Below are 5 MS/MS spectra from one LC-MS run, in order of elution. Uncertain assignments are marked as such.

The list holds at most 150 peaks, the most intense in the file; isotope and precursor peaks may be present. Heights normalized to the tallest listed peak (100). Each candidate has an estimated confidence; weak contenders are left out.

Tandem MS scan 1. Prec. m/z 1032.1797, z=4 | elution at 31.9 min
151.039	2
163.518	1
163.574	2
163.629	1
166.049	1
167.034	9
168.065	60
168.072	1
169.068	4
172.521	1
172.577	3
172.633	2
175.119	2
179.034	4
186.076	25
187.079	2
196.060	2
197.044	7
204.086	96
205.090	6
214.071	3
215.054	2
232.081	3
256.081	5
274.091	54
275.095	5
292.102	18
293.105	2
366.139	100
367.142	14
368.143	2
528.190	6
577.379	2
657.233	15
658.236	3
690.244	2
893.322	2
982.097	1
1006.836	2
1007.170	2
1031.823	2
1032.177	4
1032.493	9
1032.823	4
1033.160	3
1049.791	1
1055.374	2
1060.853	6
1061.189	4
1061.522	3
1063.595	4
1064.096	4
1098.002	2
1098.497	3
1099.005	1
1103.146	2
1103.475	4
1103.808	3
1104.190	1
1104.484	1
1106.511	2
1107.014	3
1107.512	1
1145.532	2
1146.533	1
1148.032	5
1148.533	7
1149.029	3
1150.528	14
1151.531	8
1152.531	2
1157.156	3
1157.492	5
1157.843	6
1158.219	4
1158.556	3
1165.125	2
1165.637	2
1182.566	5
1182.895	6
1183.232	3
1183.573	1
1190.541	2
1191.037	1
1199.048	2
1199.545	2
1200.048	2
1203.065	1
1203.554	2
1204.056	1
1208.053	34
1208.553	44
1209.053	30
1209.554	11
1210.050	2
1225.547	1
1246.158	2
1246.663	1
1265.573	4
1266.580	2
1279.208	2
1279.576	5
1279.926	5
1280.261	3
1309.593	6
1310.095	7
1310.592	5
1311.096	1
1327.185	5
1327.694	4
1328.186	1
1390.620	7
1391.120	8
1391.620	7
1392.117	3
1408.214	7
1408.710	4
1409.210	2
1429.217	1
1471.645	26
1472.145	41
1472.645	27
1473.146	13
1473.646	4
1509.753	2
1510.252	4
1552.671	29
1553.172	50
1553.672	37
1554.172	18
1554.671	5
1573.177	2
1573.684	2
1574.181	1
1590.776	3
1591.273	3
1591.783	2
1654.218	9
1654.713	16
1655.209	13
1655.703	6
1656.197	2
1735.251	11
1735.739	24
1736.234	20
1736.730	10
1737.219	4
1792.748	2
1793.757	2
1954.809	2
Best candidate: no reliable match

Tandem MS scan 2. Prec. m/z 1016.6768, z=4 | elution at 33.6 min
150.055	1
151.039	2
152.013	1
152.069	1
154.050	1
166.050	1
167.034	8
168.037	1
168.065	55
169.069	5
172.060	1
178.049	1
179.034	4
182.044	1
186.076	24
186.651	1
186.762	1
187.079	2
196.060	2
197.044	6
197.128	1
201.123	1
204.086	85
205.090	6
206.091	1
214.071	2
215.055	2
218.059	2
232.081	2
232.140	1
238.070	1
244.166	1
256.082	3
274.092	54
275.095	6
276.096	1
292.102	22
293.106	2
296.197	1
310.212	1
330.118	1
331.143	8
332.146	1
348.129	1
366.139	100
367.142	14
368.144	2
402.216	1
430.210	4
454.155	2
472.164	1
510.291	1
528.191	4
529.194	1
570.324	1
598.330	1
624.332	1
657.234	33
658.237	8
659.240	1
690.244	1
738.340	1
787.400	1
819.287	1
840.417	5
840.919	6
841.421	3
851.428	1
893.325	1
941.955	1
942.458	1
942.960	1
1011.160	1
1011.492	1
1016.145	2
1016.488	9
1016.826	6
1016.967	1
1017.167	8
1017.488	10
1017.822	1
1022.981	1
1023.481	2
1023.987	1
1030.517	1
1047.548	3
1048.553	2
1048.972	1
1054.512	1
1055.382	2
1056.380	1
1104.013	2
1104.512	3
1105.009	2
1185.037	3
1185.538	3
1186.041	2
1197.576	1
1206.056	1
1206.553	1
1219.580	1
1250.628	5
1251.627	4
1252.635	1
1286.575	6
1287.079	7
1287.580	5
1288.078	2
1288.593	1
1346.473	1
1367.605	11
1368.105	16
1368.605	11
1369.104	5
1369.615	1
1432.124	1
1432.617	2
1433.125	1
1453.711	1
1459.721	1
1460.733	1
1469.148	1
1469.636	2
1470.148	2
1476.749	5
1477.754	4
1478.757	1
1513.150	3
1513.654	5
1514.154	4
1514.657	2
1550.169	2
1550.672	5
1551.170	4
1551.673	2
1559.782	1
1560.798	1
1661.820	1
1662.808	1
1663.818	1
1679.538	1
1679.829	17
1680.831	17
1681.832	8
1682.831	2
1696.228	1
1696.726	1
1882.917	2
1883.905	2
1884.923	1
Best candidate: C(cam)GLVPVLAENYNK with an N-glycan of about 2587 Da, composition not settled (0.90)
Fragment matches: 168.07 HexNAc-2H2O; 169.07 HexNAc-2H2O isotope; 186.08 HexNAc-H2O; 187.08 HexNAc-H2O isotope; 197.13 int(VP); 204.09 HexNAc; 205.09 HexNAc isotope; 206.09 HexNAc 2nd isotope; 218.06 b(2); 274.09 NeuAc-H2O; 275.10 NeuAc-H2O isotope; 276.10 NeuAc-H2O 2nd isotope; 292.10 NeuAc; 293.11 NeuAc isotope; 296.20 int(VPV); 310.21 int(LVP); 331.14 b(3); 332.15 b(3) isotope; 366.14 HexHexNAc; 367.14 HexHexNAc isotope; 368.14 HexHexNAc 2nd isotope; 402.22 a(4); 430.21 b(4); 510.29 int(PVLAE); 528.19 Hex2HexNAc; 529.19 Hex2HexNAc isotope; 624.33 int(PVLAEN); 657.23 HexHexNAcNeuAc; 658.24 HexHexNAcNeuAc isotope; 659.24 HexHexNAcNeuAc 2nd isotope; 840.42 Y1(2+); 840.92 Y1(2+) isotope; 841.42 Y1(2+) 2nd isotope; 941.96 Y2(2+); 942.46 Y2(2+) isotope; 942.96 Y2(2+) 2nd isotope; 1022.98 Y3(2+); 1023.48 Y3(2+) isotope; 1023.99 Y3(2+) 2nd isotope; 1030.52 y(9)-NH3; 1047.55 y(9); 1048.55 y(9) isotope; 1104.01 Y4(2+); 1104.51 Y4(2+) isotope; 1105.01 Y4(2+) 2nd isotope; 1185.04 Y5(2+); 1185.54 Y5(2+) isotope; 1186.04 Y5(2+) 2nd isotope; 1476.75 Y0; 1477.75 Y0 isotope; 1478.76 Y0 2nd isotope; 1679.83 Y1; 1680.83 Y1 isotope; 1681.83 Y1 2nd isotope; 1682.83 Y1 3rd isotope; 1882.92 Y2; 1883.91 Y2 isotope; 1884.92 Y2 2nd isotope

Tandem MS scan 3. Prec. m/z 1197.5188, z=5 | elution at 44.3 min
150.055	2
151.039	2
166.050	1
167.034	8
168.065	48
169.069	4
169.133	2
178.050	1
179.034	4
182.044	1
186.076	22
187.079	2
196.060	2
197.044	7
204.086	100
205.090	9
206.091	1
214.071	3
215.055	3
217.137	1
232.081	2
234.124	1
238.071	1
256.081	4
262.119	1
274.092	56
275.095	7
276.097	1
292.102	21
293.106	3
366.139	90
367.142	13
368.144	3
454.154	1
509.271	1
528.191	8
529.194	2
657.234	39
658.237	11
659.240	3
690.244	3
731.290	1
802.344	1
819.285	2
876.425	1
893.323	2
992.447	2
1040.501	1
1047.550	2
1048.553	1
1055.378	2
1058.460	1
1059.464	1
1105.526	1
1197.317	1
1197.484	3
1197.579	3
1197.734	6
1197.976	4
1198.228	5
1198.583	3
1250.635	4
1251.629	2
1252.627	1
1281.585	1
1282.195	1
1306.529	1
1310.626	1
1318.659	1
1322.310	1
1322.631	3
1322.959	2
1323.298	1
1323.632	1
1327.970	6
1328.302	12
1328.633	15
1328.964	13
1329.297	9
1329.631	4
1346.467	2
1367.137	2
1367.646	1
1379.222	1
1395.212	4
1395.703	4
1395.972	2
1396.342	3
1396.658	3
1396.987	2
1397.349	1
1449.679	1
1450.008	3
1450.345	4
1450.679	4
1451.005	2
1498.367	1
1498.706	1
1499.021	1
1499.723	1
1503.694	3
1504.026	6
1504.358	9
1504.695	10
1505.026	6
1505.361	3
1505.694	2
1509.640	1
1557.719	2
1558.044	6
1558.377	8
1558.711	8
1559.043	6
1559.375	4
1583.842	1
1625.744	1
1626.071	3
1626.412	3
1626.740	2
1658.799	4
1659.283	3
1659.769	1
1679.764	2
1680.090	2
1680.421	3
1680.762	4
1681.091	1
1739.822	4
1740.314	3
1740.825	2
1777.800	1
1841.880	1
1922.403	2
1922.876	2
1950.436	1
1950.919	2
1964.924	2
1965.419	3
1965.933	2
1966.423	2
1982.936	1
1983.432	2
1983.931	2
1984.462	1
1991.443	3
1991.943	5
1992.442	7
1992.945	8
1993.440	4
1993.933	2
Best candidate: unassigned

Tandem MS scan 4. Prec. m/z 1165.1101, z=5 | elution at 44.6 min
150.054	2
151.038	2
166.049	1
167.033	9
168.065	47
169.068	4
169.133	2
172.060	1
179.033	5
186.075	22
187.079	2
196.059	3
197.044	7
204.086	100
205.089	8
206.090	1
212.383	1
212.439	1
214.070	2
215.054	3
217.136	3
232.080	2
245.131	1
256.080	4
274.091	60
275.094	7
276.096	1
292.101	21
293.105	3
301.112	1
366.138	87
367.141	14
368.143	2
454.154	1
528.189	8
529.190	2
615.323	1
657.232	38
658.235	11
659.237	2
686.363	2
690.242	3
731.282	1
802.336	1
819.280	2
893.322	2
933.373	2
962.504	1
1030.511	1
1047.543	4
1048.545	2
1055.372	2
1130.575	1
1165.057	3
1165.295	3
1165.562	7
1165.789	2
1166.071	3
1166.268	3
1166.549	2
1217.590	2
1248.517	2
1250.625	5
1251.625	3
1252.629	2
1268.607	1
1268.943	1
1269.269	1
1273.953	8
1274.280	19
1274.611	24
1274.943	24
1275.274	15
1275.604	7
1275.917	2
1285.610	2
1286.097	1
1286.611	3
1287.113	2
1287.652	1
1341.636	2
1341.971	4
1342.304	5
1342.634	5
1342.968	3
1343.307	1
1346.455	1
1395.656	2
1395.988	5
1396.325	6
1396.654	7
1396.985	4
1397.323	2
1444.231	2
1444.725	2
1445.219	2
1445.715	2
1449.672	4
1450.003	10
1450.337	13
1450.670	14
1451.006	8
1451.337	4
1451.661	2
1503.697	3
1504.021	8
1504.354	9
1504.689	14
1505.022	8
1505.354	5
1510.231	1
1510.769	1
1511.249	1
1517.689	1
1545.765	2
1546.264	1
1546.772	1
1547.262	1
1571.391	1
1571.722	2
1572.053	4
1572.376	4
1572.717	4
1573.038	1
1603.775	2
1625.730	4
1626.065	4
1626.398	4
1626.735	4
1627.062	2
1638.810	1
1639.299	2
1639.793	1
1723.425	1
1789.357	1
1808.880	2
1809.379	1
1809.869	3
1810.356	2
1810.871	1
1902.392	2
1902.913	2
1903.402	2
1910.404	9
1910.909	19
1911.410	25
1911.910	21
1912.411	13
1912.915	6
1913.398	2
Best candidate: no peptide assigned

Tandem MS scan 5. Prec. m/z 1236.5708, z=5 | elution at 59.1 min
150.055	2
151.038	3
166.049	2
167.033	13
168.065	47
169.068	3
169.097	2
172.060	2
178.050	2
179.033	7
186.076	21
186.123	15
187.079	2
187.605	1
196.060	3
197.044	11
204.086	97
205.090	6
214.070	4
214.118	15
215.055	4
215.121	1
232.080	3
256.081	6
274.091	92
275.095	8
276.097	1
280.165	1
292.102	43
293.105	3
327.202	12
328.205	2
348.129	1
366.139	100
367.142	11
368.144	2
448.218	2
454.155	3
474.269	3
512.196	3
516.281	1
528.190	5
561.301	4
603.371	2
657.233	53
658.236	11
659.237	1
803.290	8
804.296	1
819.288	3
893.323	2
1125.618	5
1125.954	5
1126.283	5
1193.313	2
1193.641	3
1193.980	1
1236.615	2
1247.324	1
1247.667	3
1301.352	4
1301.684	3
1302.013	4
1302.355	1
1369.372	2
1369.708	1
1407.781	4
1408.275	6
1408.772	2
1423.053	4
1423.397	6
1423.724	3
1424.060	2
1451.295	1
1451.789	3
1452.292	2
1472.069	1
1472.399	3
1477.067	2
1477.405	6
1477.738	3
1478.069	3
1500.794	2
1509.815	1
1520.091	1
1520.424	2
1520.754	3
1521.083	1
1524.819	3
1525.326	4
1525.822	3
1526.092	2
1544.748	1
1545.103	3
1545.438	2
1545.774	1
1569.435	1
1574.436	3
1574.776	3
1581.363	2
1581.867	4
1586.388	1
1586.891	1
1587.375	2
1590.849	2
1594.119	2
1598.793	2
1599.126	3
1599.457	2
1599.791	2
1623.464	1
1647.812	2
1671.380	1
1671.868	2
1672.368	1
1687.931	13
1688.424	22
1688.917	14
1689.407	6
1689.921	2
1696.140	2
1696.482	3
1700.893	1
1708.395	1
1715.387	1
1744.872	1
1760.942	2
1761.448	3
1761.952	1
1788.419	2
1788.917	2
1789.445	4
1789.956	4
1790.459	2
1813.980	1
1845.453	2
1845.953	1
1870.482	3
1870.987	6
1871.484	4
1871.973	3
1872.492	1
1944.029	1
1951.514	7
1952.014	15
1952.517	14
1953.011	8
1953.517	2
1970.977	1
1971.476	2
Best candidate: none found

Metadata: Cleavage enzyme: trypsin. Fragmentation was carried out by HCD.